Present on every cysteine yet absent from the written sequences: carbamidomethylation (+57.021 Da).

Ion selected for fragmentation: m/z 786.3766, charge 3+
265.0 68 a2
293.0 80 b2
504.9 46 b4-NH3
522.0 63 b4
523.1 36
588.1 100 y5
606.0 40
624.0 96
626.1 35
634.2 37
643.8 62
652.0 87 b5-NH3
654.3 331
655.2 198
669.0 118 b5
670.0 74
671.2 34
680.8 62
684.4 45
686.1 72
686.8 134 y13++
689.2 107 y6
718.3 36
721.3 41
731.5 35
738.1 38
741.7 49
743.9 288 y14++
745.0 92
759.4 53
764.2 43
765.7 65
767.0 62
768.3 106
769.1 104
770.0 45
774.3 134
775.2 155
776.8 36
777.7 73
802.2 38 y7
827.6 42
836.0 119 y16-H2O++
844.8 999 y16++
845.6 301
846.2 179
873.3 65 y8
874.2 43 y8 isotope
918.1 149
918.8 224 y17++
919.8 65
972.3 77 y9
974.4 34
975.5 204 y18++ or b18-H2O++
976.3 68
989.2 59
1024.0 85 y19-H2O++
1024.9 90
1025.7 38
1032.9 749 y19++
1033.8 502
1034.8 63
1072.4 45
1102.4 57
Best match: YEDNFDSNSN[Deamidated]VVVAITPTDKK (possible, 50%); else YEDNFDSN[Deamidated]SNVVVAITPTDKK (unlikely, 25%); else YEDN[Deamidated]FDSNSNVVVAITPTDKK (unlikely, 10%)
The fragments leave the site open.
Measured neutral mass: 2356.108 Da

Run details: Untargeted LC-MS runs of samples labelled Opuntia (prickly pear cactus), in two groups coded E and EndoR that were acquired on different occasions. Digestion protease: trypsin. Fragmentation technique: CID. MS2 resolution: low (0.5 m/z tolerance).